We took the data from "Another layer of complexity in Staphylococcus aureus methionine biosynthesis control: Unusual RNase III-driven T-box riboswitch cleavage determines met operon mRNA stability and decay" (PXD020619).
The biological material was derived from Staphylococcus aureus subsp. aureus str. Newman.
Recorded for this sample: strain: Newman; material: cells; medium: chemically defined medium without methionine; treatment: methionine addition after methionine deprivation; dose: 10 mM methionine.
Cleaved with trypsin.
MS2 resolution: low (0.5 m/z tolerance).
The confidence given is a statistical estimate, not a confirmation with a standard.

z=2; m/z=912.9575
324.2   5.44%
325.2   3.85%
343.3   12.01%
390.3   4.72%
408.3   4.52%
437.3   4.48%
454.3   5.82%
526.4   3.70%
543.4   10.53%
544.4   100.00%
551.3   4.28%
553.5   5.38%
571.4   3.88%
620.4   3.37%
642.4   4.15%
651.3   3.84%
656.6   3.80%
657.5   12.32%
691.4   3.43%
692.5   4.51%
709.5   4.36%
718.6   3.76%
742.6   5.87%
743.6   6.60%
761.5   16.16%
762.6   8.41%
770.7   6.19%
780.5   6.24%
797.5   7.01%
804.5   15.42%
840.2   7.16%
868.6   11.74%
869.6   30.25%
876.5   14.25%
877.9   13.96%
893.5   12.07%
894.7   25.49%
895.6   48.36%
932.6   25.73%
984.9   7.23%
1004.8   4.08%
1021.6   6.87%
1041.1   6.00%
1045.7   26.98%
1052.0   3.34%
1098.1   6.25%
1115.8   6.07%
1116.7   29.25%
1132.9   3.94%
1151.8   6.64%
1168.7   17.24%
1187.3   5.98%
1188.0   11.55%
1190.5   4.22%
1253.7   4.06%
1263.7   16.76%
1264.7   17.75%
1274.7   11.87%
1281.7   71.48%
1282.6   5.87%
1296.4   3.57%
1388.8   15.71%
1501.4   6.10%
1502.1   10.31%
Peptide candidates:
* YC[+57.0215]INSAAIQFIPYEK[+8.0142]: confident, 99%
Chemical formula: C78[13C]6H125N17[15N]2O24S; Calculated mass: 1823.9008 Da; Error: -0.2 ppm; Explained intensity: 60%; Backbone bonds with an ion: 9 of 14; From protein: Peptide methionine sulfoxide reductase MsrB (msrB, A6QGX4); Protein positions: 113-127; Protein's organism: Staphylococcus aureus; Neutral mass: 1823.900 Da; Stretches of unproven order: Y1-C2, S5-A6, P12-K15
Peak assignments:
m/z 324.2: b2
m/z 437.3: b3
m/z 526.4: y4-H2O
m/z 544.4: y4
m/z 551.3: b4
m/z 620.4: b5-H2O
m/z 657.5: y5
m/z 691.4: b6-H2O
m/z 692.5: b6-NH3
m/z 709.5: b6
m/z 742.6: y13-H2O²⁺
m/z 780.5: b7
m/z 804.5: y6
m/z 876.5: b8-NH3
m/z 893.5: b8
m/z 932.6: y7
m/z 1021.6: b9
m/z 1045.7: y8
m/z 1116.7: y9
m/z 1151.8: b10-NH3
m/z 1168.7: b10
m/z 1253.7: a11
m/z 1263.7: b11-H2O
m/z 1264.7: b11-NH3
m/z 1274.7: y11
m/z 1281.7: b11
m/z 1282.6: b11 M+1
m/z 1388.8: y12
m/z 1502.1: y13